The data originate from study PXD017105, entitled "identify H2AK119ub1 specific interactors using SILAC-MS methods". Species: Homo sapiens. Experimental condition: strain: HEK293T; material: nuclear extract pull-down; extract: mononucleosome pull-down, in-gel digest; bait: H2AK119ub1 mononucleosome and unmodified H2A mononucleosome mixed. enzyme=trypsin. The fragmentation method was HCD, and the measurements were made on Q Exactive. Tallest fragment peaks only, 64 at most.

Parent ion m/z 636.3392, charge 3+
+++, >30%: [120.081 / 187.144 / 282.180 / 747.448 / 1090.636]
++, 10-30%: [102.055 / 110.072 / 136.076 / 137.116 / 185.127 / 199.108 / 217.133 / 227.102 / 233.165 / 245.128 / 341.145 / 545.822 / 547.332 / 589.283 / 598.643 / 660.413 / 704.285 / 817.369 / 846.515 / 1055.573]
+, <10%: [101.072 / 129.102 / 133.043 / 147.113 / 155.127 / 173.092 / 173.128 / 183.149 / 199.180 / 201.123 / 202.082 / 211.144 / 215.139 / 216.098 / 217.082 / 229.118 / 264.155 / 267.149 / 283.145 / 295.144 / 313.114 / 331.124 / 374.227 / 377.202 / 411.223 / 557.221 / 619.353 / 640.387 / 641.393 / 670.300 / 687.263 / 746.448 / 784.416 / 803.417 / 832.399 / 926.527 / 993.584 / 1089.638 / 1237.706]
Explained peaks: immonium E 102.055 | immonium F 120.081 | internal SL-CO 173.128 | a2 183.149 | y1 185.127 | internal PE-CO 199.108 | internal SL 201.123 | internal NS 202.082 | b2 211.144 | internal SE 217.082 | internal FP-CO 217.133 | internal PE 227.102 | internal FP 245.128 | y2 282.180 | internal ENS-H2O 313.114 | internal ENS 331.124 | internal PEN 341.145 | y6^2 374.227 | y3 411.223 | y9^2 545.822 | y4 547.332 | internal PENSE 557.221 | y15^3 598.643 | y10^2 619.353 | y5 660.413 | b6 670.300 | internal PENSEF 704.285 | y6 747.448 | y13^2 784.416 | b7 817.369 | y7 846.515 | y8 993.584 | y9 1090.636 | y10 1237.706
Sequences that fit:
* IPENSEFPFVSLK(+8.01)EPR(+10.01) (almost certain)
Molecular formula: C75[13C]12H133N15[15N]6O26 | Theoretical neutral mass: 1905.9955 Da | Error: +0.1 ppm | Bonds covered: 13 of 15 | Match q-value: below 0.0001 | Source protein: Lysine-specific demethylase RSBN1L (RSBN1L, Q6PCB5) | Order taken from the database: N4-E6